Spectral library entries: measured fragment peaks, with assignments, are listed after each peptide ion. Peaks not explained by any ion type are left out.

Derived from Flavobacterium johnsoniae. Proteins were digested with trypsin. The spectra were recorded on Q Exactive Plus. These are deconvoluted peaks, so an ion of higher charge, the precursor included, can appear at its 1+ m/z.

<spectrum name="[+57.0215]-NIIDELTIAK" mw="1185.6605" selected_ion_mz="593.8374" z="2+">
<mass>84.081 86.097 129.102 130.086 144.076 147.112 172.071 200.139 201.123 215.138 218.150 229.118 245.076 257.160 268.128 285.155 331.233 358.160 398.240 432.282 459.208 471.244 545.365 674.407 771.421 789.434 884.507 902.517 1015.604</mass>
<rel>14 338 28 17 238 45 187 14 16 16 96 15 27 999 68 234 86 85 16 117 66 27 73 106 17 355 28 791 22</rel>
<label>"imm(K-NH3)" "imm(L/I)" "y1-H2O" "y1-NH3" "a1" "y1" "b1" "y2-H2O" "y2-NH3" "internal LT" "y2" "internal ID" "internal DE" "a2" "b2-NH3" "b2" "y3" "internal IDE" "b3" "y4" "internal DELT" "internal IIDE" "y5" "y6" "y7-H2O" "y7" "y8-H2O" "y8" "y9"</label>
</spectrum>
ID confidence: 85%

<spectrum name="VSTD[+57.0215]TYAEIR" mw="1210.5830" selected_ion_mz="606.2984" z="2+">
<mass>84.044 86.097 136.075 159.112 175.118 187.107 270.143 288.202 488.281 651.340 752.389 924.426 1025.484 1112.506</mass>
<rel>265 735 999 364 292 195 147 426 449 394 817 820 453 624</rel>
<label>"imm(E-H2O)" "imm(L/I)" "imm(Y)" "a2" "y1" "b2" "b3-H2O" "y2" "y4" "y5" "y6" "y7" "y8" "y9"</label>
</spectrum>
ID confidence: 90%